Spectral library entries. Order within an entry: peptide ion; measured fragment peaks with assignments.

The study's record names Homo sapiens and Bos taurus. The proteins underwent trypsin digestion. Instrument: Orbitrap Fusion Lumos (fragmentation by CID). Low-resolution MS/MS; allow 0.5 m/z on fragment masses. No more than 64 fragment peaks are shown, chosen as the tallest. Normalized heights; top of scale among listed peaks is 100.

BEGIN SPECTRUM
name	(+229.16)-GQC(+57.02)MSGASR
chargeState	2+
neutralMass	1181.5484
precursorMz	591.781
m/z,abundance,Ion
230.11,27.9,
245.03,7.1,y2-NH3+
272.15,9.1,
376.26,35.5,
377.24,11.9,
415.14,11.8,b2+
417.09,6.8,
459.25,9.8,
464.23,20.6,
466.22,9.2,
477.25,22.1,y5+
499.64,7.5,
530.76,16.4,
531.23,9.3,
534.31,7.3,
539.68,9.1,
540.22,11.1,
542.77,6.7,
543.27,100.0,
543.78,10.0,
544.26,7.7,
546.16,13.7,
548.24,8.0,
556.23,11.1,
557.15,46.7,b3-H2O+
557.69,15.4,
558.23,7.0,
560.20,14.4,
562.36,7.3,
563.28,7.3,
564.26,9.3,
567.67,11.4,
568.26,7.7,
570.67,7.2,
573.19,33.9,
573.66,13.6,
574.25,92.6,
574.85,7.0,
575.19,32.4,
576.70,11.0,
580.14,9.9,
580.56,22.9,
582.24,21.2,
582.71,44.5,precursor-H2O++
583.20,33.2,
583.72,11.1,
649.70,11.9,
662.34,8.8,
706.24,19.4,b4+
768.21,10.1,y7+
793.22,21.9,b5+
814.39,13.7,
850.28,16.3,b6+
921.31,27.4,b7+
922.29,8.9,b7+ isotope
953.22,10.0,
1008.29,23.1,b8+
1009.28,11.9,b8+ isotope
1024.28,12.1,
1025.31,34.7,
1026.31,41.0,
1027.26,39.4,
1028.31,38.6,
1029.30,14.3,
END SPECTRUM
Certainty: 0.99

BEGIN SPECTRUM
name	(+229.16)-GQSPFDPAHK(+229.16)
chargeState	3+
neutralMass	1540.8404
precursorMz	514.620
m/z,abundance,Ion
175.06,2.9,
230.11,10.7,
248.14,6.8,
257.11,47.6,y2++
257.59,13.5,
292.67,8.9,y3++
297.64,16.4,
298.13,3.5,
306.09,3.3,
332.18,5.4,
332.67,3.7,
340.83,6.0,
341.17,91.0,y4++
341.66,24.4,
342.14,4.1,
360.11,11.1,
376.19,40.9,y1+
377.21,8.3,y1+ isotope
398.69,6.0,y5++
415.20,3.4,b2+
422.16,4.4,
447.21,5.2,
479.67,5.5,b7++
480.13,2.7,
484.17,4.3,b3-H2O+
487.23,3.4,
495.32,6.2,
502.22,17.1,b3+
502.89,3.2,
503.22,3.0,
506.22,4.0,
508.55,15.2,precursor-H2O+++
508.98,6.0,
569.70,2.9,
583.69,6.9,b9++
584.22,14.8,
585.28,4.0,
592.67,3.9,
593.24,2.5,
594.27,3.2,
606.75,2.5,
624.82,2.5,
628.25,5.1,y9++
681.32,18.6,y4+
682.29,4.3,y4+ isotope
693.28,4.6,
693.78,4.3,
694.28,7.8,
741.30,7.0,
742.29,3.0,
746.30,10.1,b5+
747.27,3.9,b5+ isotope
843.27,2.5,
854.36,5.3,
861.29,100.0,b6+
861.83,3.7,
862.28,36.8,
863.28,7.2,
871.33,2.9,
872.38,4.9,
873.43,3.6,
874.36,4.7,
1029.33,10.5,b8+
1030.32,7.1,b8+ isotope
END SPECTRUM
Certainty: 0.99

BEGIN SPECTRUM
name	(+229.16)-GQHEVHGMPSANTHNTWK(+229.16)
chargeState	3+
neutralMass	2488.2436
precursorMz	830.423
m/z,abundance,Ion
376.24,31.1,y1+
457.30,24.1,
473.26,19.6,
487.55,38.4,
488.20,30.0,b7++
539.18,18.2,
543.52,30.2,
544.39,46.7,
553.41,42.7,b8++
562.29,29.3,y2+
572.27,33.5,
573.22,39.4,
574.25,24.3,
656.37,19.4,
663.30,35.1,y3+
672.42,21.8,
673.31,15.3,
674.30,25.7,
681.27,40.8,b4+
682.26,24.7,
684.39,33.7,
692.92,95.0,y10++
693.91,17.6,
710.36,16.1,
737.97,22.0,b12++
752.32,16.5,a5+
758.38,15.3,y11++
766.53,15.3,
770.43,23.4,
777.44,65.3,y4+
778.39,38.2,y4+ isotope
779.45,36.3,
780.37,44.8,b5+
781.28,21.2,b5+ isotope
786.60,37.4,y12++
787.43,37.6,
788.35,17.5,
798.01,16.0,
799.06,25.2,
800.10,16.1,
809.60,15.4,
812.40,60.7,
813.36,100.0,
814.30,30.7,
818.81,52.4,
821.80,15.6,
855.44,20.9,y13++
857.41,16.7,b14++
905.10,33.8,y14++
914.10,65.8,b15++
915.16,22.7,
917.30,21.8,b6+
955.45,23.7,b16-H2O++
1085.41,20.9,
1086.43,45.0,
1087.43,49.8,b8-H2O+
1088.41,19.7,
1105.36,54.2,b8+
1106.35,33.5,b8+ isotope
1130.50,15.2,
1166.92,20.2,
1167.96,29.8,
1384.54,25.3,y10+
1385.48,25.5,y10+ isotope
END SPECTRUM
Certainty: 0.99

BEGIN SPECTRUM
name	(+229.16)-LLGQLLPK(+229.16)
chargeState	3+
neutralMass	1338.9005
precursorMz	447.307
m/z,abundance,Ion
230.21,6.5,
237.16,21.7,y2++
237.62,5.3,
292.18,1.2,
293.17,1.1,
293.71,4.5,y3++
294.19,1.7,
307.15,1.5,
321.22,1.1,
343.17,2.1,b1+
350.21,1.3,
350.73,4.1,
366.22,2.5,
366.54,1.3,
376.27,6.0,y1+
377.24,6.1,
377.74,15.8,b5++
378.22,6.3,
378.70,2.0,
385.26,1.1,
392.23,1.7,
398.75,1.0,
399.23,3.9,
409.86,1.5,
420.25,2.3,
429.23,2.3,
430.31,1.6,
433.77,2.6,
434.30,100.0,b6++
434.74,84.9,
435.21,17.7,
435.75,3.4,
438.25,1.3,
439.21,1.0,
472.30,2.4,
473.27,91.6,y2+
474.25,21.9,y2+ isotope
475.27,3.3,
500.23,4.0,
500.73,3.1,
586.31,3.0,y3+
587.27,1.2,y3+ isotope
593.26,1.2,
593.78,1.4,
641.31,3.6,b4+
642.27,1.2,b4+ isotope
738.38,1.1,
739.36,1.3,
741.36,1.2,
754.38,17.9,b5+
755.37,7.3,b5+ isotope
756.33,1.5,
867.44,11.0,b6+ or y6-NH3+
868.43,4.8,
869.37,1.4,
END SPECTRUM
Certainty: 0.99

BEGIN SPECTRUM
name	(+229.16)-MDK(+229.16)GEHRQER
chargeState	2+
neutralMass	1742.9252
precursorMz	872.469
m/z,abundance,Ion
476.18,29.2,b2+
477.19,6.8,b2+ isotope
556.72,11.7,
569.17,5.5,
587.37,8.9,
604.98,9.8,
626.04,15.7,
626.88,8.9,
634.99,100.0,y8++
635.77,14.7,
664.32,8.5,
665.22,5.2,
686.26,27.2,
687.34,8.9,
692.50,9.1,y9++
707.12,5.4,y5-H2O+
708.30,4.9,
725.26,24.3,y5+
726.29,9.4,y5+ isotope
757.80,6.5,
777.44,9.0,
785.58,39.7,b9++
786.52,20.2,
787.39,5.0,
793.65,13.4,
794.60,92.7,
795.49,35.6,
796.31,7.2,
812.44,6.0,
828.42,13.1,
829.39,16.4,
830.43,8.8,
833.58,13.4,b3+
834.46,7.9,b3+ isotope
838.40,6.1,
839.44,32.6,
840.65,5.7,
842.58,74.8,
843.37,25.5,
851.57,14.0,
854.53,28.0,y6+
855.47,48.3,
856.39,10.8,
863.61,63.1,precursor-H2O++
864.44,42.5,
890.34,5.1,b4+
907.32,25.3,
1019.44,27.3,b5+
1020.42,16.0,b5+ isotope
1021.29,5.0,
1082.44,8.4,
1094.53,6.0,
1113.45,5.6,
1159.37,10.1,
1251.48,5.5,y8-NH3+
1268.50,21.6,y8+
1269.50,12.0,y8+ isotope
1569.64,14.1,b9+
1570.60,11.3,b9+ isotope
1571.57,5.6,
1588.63,8.3,
1589.66,4.9,
1590.61,9.1,
1591.59,9.5,
END SPECTRUM
Certainty: 0.99